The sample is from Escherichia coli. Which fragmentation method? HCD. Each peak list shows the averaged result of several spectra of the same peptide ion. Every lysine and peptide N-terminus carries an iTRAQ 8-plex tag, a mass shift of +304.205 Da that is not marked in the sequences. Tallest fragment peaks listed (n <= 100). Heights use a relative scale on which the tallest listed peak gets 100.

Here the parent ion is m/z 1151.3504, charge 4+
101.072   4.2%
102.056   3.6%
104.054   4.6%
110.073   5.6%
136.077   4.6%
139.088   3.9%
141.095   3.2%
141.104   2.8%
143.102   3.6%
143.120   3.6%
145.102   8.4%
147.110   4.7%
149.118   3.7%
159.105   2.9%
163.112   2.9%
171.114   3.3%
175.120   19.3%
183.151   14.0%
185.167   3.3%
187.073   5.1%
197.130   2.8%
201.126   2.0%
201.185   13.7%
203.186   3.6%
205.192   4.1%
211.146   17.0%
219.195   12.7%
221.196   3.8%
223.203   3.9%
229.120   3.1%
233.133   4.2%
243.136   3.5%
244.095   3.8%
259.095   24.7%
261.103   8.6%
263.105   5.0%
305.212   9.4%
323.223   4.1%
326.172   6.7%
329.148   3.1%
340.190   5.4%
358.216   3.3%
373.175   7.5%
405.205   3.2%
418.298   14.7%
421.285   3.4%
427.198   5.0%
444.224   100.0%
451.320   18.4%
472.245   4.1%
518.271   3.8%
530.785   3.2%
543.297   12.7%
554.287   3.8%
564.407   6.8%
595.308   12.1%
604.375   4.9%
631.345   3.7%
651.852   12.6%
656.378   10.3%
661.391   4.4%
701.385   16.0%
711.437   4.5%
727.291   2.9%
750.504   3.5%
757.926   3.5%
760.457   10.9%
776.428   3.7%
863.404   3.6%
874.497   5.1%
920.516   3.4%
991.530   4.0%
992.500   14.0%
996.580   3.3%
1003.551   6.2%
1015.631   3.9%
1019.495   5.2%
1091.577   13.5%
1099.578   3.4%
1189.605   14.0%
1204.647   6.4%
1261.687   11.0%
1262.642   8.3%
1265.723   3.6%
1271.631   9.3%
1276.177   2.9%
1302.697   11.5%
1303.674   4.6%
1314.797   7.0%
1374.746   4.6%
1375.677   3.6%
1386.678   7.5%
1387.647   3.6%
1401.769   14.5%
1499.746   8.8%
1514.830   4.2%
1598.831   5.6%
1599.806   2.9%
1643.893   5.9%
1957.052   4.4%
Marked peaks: y1 at 451.320, b1 at 418.298, b6 at 992.500, b7 at 1091.577, b9 at 1261.687, intact tag at 305.212, y10 at 1314.797, b8 at 1204.647, imm H at 110.073, b2 at 604.375, b10 at 1374.746, imm M at 104.054, b3 at 661.391, y7 at 991.530, b4 at 776.428, imm E at 102.056, y16²⁺ at 996.580
Suggested sequence: LWGDTDVIGLFDAETDMNDVVAILENHPLLGAGFAHK
Assignment confidence: good
Alternative assignments: -
Formula: C194[13C]14H321N51[15N]2O62S
Calculated mass: 4601.3726 Da
Explained intensity: 18%
Bond coverage: 13 of 36
From protein: Ribosomal protein L11 methyltransferase (prmA, P0A8T1)
Protein positions: 50-86
Stretches of unproven order: T5-D6, F11-V21, A22-H27, P28-L30, G31-H36